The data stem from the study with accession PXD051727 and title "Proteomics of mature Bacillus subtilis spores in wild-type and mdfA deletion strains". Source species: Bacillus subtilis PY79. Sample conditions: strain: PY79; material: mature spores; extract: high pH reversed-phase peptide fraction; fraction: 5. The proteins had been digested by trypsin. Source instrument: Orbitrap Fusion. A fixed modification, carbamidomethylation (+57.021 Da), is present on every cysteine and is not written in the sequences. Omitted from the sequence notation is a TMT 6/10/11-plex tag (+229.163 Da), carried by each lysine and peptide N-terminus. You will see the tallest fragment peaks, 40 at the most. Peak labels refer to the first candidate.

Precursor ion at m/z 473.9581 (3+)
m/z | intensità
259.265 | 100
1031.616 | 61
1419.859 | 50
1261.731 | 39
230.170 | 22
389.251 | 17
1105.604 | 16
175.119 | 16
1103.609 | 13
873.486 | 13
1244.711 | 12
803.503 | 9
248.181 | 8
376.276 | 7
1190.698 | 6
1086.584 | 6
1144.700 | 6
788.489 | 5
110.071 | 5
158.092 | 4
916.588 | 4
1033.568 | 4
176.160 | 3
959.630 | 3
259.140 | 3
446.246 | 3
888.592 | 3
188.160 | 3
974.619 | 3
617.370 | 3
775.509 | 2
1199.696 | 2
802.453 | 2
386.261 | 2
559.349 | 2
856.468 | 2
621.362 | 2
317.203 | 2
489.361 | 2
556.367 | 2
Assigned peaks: {"1031.616": "b_5", "1419.859": "prec", "230.170": "intact tag", "389.251": "y_3", "175.119": "y_1", "803.503": "b_3", "1144.700": "b_6", "158.092": "y_1-NH3", "916.588": "b_4", "259.140": "y_2-NH3", "446.246": "b_2", "888.592": "a_4", "974.619": "y_6", "775.509": "a_3", "317.203": "b_1"}
Peptide call: SEKLDLTR, 0.99
Monoisotopic mass: 1418.8499 Da; Precursor mass error: +1.8 ppm; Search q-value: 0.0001; Taxon: Bacillus subtilis; Measured neutral mass: 1418.852 Da; Order not shown by the fragments: none